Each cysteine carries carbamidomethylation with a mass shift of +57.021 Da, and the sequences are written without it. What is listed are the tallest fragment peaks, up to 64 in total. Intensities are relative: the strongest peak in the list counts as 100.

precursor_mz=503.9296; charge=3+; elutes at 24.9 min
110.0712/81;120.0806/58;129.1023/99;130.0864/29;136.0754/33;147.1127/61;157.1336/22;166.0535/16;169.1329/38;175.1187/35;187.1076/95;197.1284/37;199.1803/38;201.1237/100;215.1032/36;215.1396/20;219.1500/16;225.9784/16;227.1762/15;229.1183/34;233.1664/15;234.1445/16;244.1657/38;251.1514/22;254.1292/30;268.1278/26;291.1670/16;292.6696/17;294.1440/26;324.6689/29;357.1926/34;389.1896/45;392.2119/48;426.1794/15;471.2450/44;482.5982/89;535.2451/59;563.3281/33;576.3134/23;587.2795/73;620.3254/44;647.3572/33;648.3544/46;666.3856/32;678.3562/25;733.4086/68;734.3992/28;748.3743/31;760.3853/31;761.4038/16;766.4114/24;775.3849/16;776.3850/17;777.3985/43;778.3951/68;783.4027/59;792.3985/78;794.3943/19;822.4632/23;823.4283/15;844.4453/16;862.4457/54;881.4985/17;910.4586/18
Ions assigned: {"129.1023": "y(1)-H2O", "482.5982": "p-CH4SO+++", "110.0712": "imm. H", "733.4086": "y(7)", "147.1127": "y(1)", "535.2451": "b(4)", "862.4457": "y(8)", "392.2119": "y(4)", "389.1896": "b(6)++", "620.3254": "y(6)", "471.2450": "b(4)-CH4SO", "130.0864": "y(1)-NH3", "324.6689": "b(5)++", "268.1278": "b(4)++", "678.3562": "y(12)-NH3++", "251.1514": "b(2)", "291.1670": "y(3)", "844.4453": "y(8)-H2O", "234.1445": "y(2)"}
Peptide call: HLM[+15.9949]HLELDITGSK (prob. 0.99)
Formula: C65H108N18O21S
Calculated mass: 1508.7657 Da
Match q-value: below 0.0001
Residues the ladder does not order: H1-L2, M3-H4, D8-I9

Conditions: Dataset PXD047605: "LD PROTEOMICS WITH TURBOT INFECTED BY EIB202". Sampled organism(s): Scophthalmus maximus. Conditions of this sample: material: liver lipid droplets; time: 48 hours post-injection; treatment: PBS injection (control). The digesting enzyme was trypsin. MS instrument: Q Exactive HF | fragmentation: HCD.